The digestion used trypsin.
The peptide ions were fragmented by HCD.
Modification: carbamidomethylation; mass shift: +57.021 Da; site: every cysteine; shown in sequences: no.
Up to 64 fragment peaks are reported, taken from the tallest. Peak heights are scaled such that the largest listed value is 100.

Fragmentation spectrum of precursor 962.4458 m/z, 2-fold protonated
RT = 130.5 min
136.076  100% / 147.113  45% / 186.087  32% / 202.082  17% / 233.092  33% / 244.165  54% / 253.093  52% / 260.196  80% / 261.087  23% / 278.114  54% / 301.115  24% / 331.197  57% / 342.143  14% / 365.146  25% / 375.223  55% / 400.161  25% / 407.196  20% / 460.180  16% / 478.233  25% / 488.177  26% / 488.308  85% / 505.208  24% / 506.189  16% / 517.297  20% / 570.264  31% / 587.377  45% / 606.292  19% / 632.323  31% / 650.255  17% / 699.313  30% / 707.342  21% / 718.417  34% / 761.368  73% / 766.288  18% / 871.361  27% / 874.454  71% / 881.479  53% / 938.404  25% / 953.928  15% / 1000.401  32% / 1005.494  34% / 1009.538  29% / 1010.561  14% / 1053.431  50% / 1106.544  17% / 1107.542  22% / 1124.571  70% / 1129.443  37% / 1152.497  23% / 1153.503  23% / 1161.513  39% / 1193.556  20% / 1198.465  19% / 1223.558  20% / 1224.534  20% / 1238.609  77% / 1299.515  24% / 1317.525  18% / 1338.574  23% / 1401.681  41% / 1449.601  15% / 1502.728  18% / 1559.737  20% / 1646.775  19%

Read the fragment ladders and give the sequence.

From precursor m/z 962.4458 and charge 2+, the neutral mass comes to 1922.877 Da.

Stepping through the y ions from the C-terminus, beginning from water plus a proton (19.018):
y1 147.113: +128.095 = K
y2 260.196: +113.083 = L/I
y3 375.223: +115.027 = D
y4 488.308: +113.085 = L/I
y5 587.377: +99.069 = V
y6 718.417: +131.040 = M
y7 881.479: +163.062 = Y
y8 1009.538: +128.059 = Q
y9 1124.571: +115.033 = tentatively D
y10 1238.609: +114.038 = N
y11 1401.681: +163.072 = Y
y12 1502.728: +101.047 = T
y13 1559.737: +57.009 = G
y14 1646.775: +87.038 = S
MH+ minus the last y ion: 277.11 = a gap that could be N + Y

b series, N-terminal end first, starting from the mass of a proton (1.007):
b2 278.114: +277.107 = a gap that could be N + Y
b3 365.146: +87.032 = S

What the steps support is <gap 277.107>SGTYN<gap 115.033>QYMVLDLK; they leave the rest open. Each L may be isoleucine.

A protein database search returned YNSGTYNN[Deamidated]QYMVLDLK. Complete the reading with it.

277.107: YN, 277.106 by calculation
115.033: N[Deamidated], 115.027 by calculation
Peptide mass: 1922.872 Da (calculated).

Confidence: 0.90
Other candidates: YNSGTYNNQ[Deamidated]YMVLDLK (confidence 0.05)
Ions assigned, taking the likeliest candidate: 147.113 = y1+; 260.196 = y2+; 375.223 = y3+; 488.308 = y4+; 587.377 = y5+; 718.417 = y6+; 881.479 = y7+; 1009.538 = y8+; 1124.571 = y9+; 1238.609 = y10+; 1401.681 = y11+; 1502.728 = y12+; 1559.737 = y13+; 1646.775 = y14+; 278.114 = b2+; 365.146 = b3+; 1106.544 = y9-H2O+; 1107.542 = y9-NH3+; 261.087 = b2-NH3+; 505.208 = b5-H2O+; 506.189 = b5-NH3+; 953.928 = parent-NH3++; 202.082 = NS internal; 136.076 = imm. Y